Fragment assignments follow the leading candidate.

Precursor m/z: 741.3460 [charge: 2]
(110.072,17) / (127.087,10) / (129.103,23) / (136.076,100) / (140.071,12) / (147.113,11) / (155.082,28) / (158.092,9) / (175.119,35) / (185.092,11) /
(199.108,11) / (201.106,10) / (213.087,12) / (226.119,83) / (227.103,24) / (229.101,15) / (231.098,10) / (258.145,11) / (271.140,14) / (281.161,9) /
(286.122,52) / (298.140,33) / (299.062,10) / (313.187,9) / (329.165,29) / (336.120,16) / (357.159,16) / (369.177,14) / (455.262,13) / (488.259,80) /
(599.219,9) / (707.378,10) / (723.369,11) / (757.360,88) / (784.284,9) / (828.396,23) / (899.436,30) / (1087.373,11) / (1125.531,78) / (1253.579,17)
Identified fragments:
127.087  internal-PG-CO
155.082  internal-PG
158.092  y1-NH3
175.119  y1
199.108  internal-PE-CO
201.106  a2
226.119  internal-PGA
227.103  internal-PE
229.101  b2
286.122  b3
298.140  internal-APE
329.165  a4
357.159  b4
369.177  internal-APEA
488.259  y6
757.360  y9
828.396  y10
899.436  y11
1125.531  y13
1253.579  y15
Call: MPGAPEAAPGDGAGAGR
ID confidence: 99%
PTMs: none; Molecular formula: C60H96N20O22S; Precursor error: +3.1 ppm; Share of listed intensity explained: 68%; Cleavages seen: 8 of 16; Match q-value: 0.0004; From protein: Rho-associated protein kinase 2 (Rock2, P70336); Residues: 10-26; Species: Mus musculus; Precursor neutral mass: 1480.677 Da; Order taken from the database: M1-P2, P5-E6, P9-D11, G12-G16

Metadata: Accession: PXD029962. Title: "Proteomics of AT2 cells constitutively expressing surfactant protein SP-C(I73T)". The sample comes from Mus musculus. Recorded for this sample: strain: C57BL/6J; material: isolated lung alveolar type 2 cells; genotype: Sftpc I73T knock-in with Emc3 deletion in AT2 cells (I73T/CreERT;Emc3 flox/flox). Peptides were generated by digestion with trypsin. Which instrument and fragmentation? Q Exactive HF and HCD.